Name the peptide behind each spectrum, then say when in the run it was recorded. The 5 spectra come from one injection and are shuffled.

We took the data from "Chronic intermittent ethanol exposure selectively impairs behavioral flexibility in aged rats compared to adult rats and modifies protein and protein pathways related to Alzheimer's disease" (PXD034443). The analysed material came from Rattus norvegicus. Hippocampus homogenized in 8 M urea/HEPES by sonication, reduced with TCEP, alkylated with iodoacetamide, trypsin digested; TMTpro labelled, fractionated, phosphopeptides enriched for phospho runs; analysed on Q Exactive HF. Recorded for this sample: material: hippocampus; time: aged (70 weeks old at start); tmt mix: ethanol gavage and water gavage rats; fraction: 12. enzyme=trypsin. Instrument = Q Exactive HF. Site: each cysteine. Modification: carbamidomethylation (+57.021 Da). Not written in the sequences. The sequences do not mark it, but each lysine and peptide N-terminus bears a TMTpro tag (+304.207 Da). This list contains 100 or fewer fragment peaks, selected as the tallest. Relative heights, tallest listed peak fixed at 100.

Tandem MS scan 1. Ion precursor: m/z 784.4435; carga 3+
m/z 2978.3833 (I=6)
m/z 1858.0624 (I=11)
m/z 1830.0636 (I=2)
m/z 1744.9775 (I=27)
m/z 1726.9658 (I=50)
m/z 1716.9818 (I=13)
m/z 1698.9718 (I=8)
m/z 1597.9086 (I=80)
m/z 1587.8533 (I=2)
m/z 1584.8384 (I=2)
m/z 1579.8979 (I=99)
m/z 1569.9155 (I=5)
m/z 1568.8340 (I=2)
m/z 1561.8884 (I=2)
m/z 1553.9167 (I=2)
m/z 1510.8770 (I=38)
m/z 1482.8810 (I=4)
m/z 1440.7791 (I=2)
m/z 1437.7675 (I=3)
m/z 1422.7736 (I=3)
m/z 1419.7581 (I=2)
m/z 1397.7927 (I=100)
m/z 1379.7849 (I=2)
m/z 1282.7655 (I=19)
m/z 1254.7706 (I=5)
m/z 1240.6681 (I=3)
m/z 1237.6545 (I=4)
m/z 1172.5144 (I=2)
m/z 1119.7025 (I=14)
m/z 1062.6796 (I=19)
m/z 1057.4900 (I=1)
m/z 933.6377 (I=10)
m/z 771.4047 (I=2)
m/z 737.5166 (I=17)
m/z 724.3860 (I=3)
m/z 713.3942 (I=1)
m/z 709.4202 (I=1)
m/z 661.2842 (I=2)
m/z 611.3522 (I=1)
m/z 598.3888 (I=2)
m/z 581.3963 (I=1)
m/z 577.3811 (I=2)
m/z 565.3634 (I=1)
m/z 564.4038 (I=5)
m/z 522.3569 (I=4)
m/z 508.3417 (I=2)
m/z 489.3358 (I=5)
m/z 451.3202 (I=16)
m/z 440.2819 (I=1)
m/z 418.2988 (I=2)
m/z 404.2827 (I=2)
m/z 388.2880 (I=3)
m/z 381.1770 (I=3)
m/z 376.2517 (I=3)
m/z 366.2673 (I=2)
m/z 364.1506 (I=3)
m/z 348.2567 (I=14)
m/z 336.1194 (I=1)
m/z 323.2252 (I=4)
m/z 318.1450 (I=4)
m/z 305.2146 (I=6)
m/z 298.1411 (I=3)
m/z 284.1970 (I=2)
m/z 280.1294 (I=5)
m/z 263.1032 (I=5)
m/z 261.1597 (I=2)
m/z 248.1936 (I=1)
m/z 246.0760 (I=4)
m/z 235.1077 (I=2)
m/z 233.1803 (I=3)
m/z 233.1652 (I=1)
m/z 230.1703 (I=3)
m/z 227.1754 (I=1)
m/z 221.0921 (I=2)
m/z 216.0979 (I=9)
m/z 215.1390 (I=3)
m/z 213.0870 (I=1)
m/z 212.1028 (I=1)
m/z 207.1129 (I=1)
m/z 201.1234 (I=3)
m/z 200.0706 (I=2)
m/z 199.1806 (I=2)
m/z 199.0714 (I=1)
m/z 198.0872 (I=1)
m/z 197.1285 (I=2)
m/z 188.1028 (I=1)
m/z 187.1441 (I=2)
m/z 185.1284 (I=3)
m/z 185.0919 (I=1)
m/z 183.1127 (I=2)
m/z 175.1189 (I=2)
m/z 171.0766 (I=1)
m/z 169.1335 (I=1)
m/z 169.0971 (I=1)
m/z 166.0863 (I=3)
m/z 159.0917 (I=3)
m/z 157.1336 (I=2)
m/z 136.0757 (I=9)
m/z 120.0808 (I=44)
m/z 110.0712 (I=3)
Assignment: KPVEGYDISFLITNF
Assignment confidence: very high
Peaks accounted for: b7 (1397.7927), b9-H2O (1579.8979), b9 (1597.9086), b10-H2O (1726.9658), imm(F) (120.0808), b8 (1510.8770), b10 (1744.9775), b4 (1062.6796), b6 (1282.7655), b1 (737.5166), b5 (1119.7025), a10 (1716.9818), b11 (1858.0624), b3 (933.6377), TN internal (216.0979), imm(Y) (136.0757), whole tag (305.2146), y2 (280.1294), a9 (1569.9155), y2-NH3 (263.1032), a6 (1254.7706), a8 (1482.8810), IS internal (201.1234), y3-NH3 (364.1506), IT internal (215.1390), y3 (381.1770), y1 (166.0863), GY internal (221.0921), IS-H2O internal (183.1127), PVEGYD internal (661.2842), PV internal (197.1285), LI-CO internal (199.1806), SF internal (235.1077), a11 (1830.0636), FL internal (261.1597), b7-H2O (1379.7849), IT-CO internal (187.1441), PV-CO internal (169.1335), SF-CO internal (207.1129), TN-CO internal (188.1028), FL-CO internal (233.1652), GYD internal (336.1194), TN-H2O internal (198.0872), LI internal (227.1754)
Recorded at 101.4 min

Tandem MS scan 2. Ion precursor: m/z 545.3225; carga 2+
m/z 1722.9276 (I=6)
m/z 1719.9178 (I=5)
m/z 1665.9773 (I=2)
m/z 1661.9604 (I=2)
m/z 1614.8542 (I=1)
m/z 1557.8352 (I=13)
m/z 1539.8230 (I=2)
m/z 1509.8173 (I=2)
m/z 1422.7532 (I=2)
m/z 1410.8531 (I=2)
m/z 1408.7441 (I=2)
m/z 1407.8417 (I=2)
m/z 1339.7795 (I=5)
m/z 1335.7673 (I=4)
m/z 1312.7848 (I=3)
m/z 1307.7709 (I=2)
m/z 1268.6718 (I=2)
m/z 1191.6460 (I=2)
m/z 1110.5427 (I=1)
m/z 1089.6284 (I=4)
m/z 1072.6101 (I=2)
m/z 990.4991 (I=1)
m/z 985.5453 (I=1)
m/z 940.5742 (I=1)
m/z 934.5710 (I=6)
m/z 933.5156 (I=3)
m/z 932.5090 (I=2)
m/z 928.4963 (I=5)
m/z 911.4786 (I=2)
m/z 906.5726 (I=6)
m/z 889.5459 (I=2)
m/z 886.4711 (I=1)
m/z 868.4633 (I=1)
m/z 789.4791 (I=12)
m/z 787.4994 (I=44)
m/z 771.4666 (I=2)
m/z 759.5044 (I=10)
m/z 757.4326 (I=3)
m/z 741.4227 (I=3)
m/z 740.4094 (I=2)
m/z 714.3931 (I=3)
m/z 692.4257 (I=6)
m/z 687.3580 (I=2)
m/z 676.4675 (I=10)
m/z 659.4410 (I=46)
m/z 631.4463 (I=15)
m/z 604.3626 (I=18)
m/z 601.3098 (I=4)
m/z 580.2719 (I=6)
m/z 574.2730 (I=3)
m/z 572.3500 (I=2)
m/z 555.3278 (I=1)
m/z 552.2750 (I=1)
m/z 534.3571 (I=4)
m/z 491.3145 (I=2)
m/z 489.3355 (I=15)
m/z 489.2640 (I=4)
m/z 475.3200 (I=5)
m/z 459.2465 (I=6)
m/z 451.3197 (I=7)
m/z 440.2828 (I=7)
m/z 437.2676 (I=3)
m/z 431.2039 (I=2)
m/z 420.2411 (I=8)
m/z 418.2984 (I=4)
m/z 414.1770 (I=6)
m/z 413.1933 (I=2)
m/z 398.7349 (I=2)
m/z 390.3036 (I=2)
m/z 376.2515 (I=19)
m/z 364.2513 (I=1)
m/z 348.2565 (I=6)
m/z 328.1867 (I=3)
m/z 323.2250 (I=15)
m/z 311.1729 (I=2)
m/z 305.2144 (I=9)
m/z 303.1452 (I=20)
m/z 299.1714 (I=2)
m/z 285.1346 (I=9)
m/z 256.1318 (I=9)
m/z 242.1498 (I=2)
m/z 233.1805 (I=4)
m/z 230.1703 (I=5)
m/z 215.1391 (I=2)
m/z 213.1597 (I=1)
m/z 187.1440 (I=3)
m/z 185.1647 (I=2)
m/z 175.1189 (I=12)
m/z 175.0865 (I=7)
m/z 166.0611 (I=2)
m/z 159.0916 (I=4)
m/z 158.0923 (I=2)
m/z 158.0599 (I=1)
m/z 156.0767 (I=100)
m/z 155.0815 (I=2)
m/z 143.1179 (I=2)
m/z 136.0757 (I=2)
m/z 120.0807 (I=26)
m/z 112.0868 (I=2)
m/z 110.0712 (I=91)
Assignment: ALGLQFH
Assignment confidence: high
Peaks accounted for: y1 (156.0767), imm(H) (110.0712), b4 (659.4410), b5 (787.4994), imm(F) (120.0807), y2 (303.1452), b1 (376.2515), b2 (489.3355), a4 (631.4463), a5 (759.5044), y2-H2O (285.1346), whole tag (305.2144), b6 (934.5710), y3-NH3 (414.1770), a6 (906.5726), a1 (348.2565), y5 (601.3098), y6 (714.3931), y3-H2O (413.1933), y3 (431.2039), LQ internal (242.1498), GLQ internal (299.1714)
Recorded at 64.2 min

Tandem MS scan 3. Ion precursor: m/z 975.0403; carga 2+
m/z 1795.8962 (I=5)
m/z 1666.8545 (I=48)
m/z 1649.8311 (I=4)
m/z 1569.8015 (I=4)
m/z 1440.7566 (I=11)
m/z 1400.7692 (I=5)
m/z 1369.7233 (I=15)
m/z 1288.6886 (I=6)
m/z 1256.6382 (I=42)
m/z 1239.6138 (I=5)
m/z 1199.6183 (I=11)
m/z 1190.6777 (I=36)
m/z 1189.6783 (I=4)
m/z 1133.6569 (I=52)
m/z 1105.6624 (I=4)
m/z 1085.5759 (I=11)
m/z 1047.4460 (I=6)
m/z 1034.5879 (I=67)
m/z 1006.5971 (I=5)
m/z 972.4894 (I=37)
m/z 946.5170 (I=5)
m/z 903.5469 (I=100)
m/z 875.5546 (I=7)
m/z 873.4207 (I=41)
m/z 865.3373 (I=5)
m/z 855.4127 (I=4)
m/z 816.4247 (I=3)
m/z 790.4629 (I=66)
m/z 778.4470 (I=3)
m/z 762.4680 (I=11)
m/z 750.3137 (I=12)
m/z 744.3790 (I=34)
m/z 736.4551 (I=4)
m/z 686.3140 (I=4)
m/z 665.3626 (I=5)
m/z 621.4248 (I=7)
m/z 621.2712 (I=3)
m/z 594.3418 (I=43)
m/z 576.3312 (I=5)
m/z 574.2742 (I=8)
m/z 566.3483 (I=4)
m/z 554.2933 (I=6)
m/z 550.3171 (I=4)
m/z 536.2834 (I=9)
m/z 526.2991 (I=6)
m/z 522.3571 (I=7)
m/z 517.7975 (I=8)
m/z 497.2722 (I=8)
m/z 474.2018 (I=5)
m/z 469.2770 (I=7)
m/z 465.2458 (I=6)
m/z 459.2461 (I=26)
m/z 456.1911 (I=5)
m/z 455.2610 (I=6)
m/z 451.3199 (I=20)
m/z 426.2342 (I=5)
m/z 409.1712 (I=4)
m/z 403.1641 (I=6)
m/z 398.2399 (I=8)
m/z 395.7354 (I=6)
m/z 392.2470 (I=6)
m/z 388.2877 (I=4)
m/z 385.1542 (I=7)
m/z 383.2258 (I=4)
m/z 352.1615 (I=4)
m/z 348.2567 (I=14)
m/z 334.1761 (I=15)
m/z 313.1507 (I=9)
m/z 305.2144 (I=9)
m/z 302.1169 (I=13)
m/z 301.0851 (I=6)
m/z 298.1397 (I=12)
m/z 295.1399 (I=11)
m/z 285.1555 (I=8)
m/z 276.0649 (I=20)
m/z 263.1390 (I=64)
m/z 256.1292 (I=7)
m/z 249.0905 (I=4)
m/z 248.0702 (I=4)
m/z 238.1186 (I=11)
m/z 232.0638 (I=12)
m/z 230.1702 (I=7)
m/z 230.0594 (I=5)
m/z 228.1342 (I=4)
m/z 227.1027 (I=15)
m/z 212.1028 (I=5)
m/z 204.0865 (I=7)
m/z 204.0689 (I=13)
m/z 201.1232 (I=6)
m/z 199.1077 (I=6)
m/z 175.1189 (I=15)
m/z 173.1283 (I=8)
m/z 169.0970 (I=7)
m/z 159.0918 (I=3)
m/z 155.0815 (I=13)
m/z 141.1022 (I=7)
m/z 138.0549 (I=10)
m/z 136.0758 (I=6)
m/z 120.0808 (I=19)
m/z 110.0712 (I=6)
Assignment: STTPVIMVGPGTGIAPF
Assignment confidence: very high
Peaks accounted for: b6 (903.5469), b7 (1034.5879), b5 (790.4629), y2 (263.1390), b8 (1133.6569), b3 (594.3418), b9 (1190.6777), imm(F) (120.0808), y3 (334.1761), a5 (762.4680), PGT-H2O internal (238.1186), GPGT internal (313.1507), whole tag (305.2144), PGTGIA internal (497.2722), a6 (875.5546), PGT internal (256.1292), b1 (392.2470), b3-H2O (576.3312), PGTGI internal (426.2342), a7 (1006.5971), GPG internal (212.1028), a3 (566.3483), a8 (1105.6624), y9 (816.4247)
Recorded at 103.6 min

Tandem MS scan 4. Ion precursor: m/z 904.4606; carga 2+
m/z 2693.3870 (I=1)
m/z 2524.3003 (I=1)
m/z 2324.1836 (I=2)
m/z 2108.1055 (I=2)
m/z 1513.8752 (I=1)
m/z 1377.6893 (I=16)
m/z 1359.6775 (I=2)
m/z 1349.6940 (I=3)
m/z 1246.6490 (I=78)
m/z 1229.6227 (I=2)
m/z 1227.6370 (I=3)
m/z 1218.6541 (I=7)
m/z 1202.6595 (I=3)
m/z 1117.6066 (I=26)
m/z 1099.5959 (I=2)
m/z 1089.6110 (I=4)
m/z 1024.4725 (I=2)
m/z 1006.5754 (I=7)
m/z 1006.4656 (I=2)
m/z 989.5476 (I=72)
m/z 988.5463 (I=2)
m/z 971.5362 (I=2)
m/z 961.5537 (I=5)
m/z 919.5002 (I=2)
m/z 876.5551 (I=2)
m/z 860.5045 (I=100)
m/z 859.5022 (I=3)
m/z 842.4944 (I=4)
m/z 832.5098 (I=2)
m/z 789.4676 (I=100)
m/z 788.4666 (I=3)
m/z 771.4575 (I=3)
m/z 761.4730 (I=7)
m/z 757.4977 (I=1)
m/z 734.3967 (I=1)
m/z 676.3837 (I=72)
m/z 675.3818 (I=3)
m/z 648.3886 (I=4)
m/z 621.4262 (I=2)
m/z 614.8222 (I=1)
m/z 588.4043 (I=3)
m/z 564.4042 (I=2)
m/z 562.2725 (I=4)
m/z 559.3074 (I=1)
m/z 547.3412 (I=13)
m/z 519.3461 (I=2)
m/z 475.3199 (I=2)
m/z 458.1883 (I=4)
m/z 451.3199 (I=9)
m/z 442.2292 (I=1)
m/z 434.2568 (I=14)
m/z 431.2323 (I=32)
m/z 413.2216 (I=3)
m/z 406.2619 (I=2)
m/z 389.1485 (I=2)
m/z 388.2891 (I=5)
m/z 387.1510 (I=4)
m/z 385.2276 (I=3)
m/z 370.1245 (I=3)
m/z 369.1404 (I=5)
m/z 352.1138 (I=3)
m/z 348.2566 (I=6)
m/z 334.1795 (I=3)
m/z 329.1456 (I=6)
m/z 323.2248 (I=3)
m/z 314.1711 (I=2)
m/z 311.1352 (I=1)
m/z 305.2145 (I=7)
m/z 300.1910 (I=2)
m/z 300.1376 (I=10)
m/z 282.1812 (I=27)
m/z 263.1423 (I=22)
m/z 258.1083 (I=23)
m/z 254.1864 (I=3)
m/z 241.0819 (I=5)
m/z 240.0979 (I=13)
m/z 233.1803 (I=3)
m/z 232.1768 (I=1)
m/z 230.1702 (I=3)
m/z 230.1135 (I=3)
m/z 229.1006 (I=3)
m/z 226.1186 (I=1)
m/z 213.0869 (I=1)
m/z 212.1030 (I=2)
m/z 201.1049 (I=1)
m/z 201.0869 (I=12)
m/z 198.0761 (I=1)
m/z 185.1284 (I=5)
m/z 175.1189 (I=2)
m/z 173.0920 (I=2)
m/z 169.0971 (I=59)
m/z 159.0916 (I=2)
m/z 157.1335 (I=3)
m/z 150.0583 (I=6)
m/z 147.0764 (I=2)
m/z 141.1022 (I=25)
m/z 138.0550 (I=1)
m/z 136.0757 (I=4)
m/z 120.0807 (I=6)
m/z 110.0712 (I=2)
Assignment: EIEIAEQEMPALM
Assignment confidence: very high
Peaks accounted for: b4 (789.4676), b5 (860.5045), b8 (1246.6490), b3 (676.3837), b6 (989.5476), PA internal (169.0971), y4 (431.2323), PAL internal (282.1812), b7 (1117.6066), PA-CO internal (141.1022), EQ internal (258.1083), y2 (263.1423), b9 (1377.6893), b1 (434.2568), b2 (547.3412), EQ-H2O internal (240.0979), AE internal (201.0869), MPA internal (300.1376), a4 (761.4730), whole tag (305.2145), a8 (1218.6541), y1 (150.0583), AEQ internal (329.1456), IA internal (185.1284), EQE-H2O internal (369.1404), a6 (961.5537), b5-H2O (842.4944), EQE internal (387.1510), a7 (1089.6110), a3 (648.3886), AEQE internal (458.1883), y5 (562.2725), IA-CO internal (157.1335), b4-H2O (771.4575), EQ-CO internal (230.1135), y3 (334.1795), y4-H2O (413.2216), MP internal (229.1006), a9 (1349.6940), a5 (832.5098), EIA internal (314.1711), b8-NH3 (1229.6227), a1 (406.2619), QEM internal (389.1485), a2 (519.3461), AE-CO internal (173.0920), b6-H2O (971.5362), b9-H2O (1359.6775), b7-H2O (1099.5959), AEQ-H2O internal (311.1352), MP-CO internal (201.1049), IAEQ internal (442.2292)
Recorded at 99.6 min

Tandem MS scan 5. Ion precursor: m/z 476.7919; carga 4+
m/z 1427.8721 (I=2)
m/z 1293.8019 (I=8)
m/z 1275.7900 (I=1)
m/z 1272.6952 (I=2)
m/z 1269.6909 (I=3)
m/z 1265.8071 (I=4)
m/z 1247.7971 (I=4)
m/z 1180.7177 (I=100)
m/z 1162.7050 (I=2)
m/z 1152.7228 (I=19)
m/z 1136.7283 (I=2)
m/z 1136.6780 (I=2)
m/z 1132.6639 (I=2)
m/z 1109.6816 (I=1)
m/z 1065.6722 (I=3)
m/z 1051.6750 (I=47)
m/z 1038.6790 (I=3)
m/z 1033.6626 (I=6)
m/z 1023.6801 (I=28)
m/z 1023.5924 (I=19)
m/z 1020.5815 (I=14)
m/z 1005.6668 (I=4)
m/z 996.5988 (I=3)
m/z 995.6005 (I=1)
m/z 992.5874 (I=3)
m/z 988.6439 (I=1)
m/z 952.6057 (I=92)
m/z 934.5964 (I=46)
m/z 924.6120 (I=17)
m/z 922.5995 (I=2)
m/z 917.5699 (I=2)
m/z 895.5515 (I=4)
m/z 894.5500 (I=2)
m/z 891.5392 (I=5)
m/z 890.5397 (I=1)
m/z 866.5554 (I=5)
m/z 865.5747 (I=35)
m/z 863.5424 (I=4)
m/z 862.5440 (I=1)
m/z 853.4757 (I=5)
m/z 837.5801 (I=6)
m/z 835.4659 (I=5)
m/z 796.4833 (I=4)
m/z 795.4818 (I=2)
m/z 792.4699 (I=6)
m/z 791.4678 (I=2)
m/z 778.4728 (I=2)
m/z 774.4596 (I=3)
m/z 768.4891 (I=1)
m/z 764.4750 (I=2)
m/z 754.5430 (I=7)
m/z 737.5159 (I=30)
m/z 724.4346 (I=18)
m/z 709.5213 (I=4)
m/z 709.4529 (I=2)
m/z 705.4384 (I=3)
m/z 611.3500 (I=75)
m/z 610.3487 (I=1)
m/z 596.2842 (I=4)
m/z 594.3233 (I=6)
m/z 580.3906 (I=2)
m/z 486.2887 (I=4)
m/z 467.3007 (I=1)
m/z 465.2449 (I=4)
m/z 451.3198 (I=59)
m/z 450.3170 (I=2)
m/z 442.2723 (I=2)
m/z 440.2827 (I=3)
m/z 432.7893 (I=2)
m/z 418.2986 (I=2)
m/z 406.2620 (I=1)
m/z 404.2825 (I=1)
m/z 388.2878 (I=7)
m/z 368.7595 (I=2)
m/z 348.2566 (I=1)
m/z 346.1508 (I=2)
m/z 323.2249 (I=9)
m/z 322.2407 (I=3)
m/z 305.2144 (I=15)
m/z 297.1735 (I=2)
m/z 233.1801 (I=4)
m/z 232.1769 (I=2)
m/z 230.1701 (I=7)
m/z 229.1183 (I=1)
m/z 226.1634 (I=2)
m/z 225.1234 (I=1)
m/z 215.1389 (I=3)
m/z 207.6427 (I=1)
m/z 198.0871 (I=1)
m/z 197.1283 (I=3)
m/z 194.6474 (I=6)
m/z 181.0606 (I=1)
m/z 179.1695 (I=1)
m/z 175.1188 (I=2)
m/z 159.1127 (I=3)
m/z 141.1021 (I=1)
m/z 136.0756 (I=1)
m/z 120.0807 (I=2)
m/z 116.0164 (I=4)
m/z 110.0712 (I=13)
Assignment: KQSVELCK
Assignment confidence: very high
Peaks accounted for: b5 (1180.7177), b3 (952.6057), y2 (611.3500), y1 (451.3198), b4 (1051.6750), b3-H2O (934.5964), b2 (865.5747), b1 (737.5159), a4 (1023.6801), a5 (1152.7228), y3 (724.4346), a3 (924.6120), whole tag (305.2144), b6 (1293.8019), b4-H2O (1033.6626), y2-NH3 (594.3233), a2 (837.5801), y4 (853.4757), y4-H2O (835.4659), a1 (709.5213), a6 (1265.8071), y1²⁺ (226.1634), b5-H2O (1162.7050), b6-H2O (1275.7900), VE internal (229.1183)
Recorded at 42.8 min